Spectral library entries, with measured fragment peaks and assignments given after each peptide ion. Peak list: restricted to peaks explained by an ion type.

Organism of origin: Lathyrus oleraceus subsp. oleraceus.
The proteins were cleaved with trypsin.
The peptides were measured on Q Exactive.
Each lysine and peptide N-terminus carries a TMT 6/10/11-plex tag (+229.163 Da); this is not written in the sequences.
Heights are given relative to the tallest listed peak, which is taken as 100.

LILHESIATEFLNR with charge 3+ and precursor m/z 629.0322
110.07 91 imm. H
112.09 2 imm. R-NH3
120.08 15 imm. F
155.08 2 internal AT-H2O
158.09 2 y1-NH3
173.09 2 internal AT
173.13 4 internal SI-CO
175.12 14 y1
183.11 1 internal SI-H2O
185.13 1 internal IA
201.12 2 internal SI
213.09 1 internal TE-H2O
228.13 2 internal LN
230.17 28 cleaved tag
231.10 7 internal TE
233.17 2 internal FL-CO
239.11 2 internal HE-CO
249.10 3 internal HE-H2O
249.12 1 internal EF-CO
251.15 2 internal LH
261.16 3 internal FL
267.11 3 internal HE
272.14 8 y2-NH3
277.12 2 internal EF
284.12 4 internal ATE-H2O
289.16 2 y2
302.13 4 internal ATE
315.26 7 a1
336.13 2 internal HES-H2O
343.25 29 b1
354.14 1 internal HES
378.17 4 internal TEF
385.22 3 y3-NH3
402.25 3 y3
428.34 7 a2
456.34 65 b2
532.29 2 y4-NH3
541.43 8 a3
549.31 12 y4
569.42 100 b3
678.36 5 y5
678.49 4 a4
706.48 42 b4
761.40 2 y6-H2O
779.40 14 y6
807.53 4 a5
832.43 3 y7-H2O
835.52 26 b5
850.44 22 y7
894.56 6 a6
904.54 19 b6-H2O
922.56 19 b6
963.52 8 y8
1032.55 2 y9-H2O
1050.56 14 y9
1179.61 7 y10
How sure: 99%

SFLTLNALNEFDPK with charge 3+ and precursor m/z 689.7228
120.08 13 imm. F
157.13 2 internal AL-CO
158.09 3 internal NA-CO
185.13 2 internal AL
186.09 2 internal NA
187.14 3 internal LT-CO
215.14 2 internal LT
216.10 5 internal NE-CO
226.08 3 internal NE-H2O
228.13 7 internal LN
230.17 28 cleaved tag
244.09 5 internal NE
263.10 1 internal FD
289.21 1 a1
299.17 3 internal LNA
317.20 7 b1
329.18 2 internal TLN
357.18 1 internal LNE
376.28 24 y1
436.28 5 a2
446.26 1 b2-H2O
464.27 18 b2
473.33 100 y2
549.36 5 a3
577.35 26 b3
588.36 3 y3
650.41 4 a4
660.39 22 b4-H2O
678.40 39 b4
735.42 2 y4
763.49 4 a5
773.48 10 b5-H2O
791.49 20 b5
877.53 3 a6
905.53 24 b6
948.57 2 a7
976.57 19 b7
How sure: 99%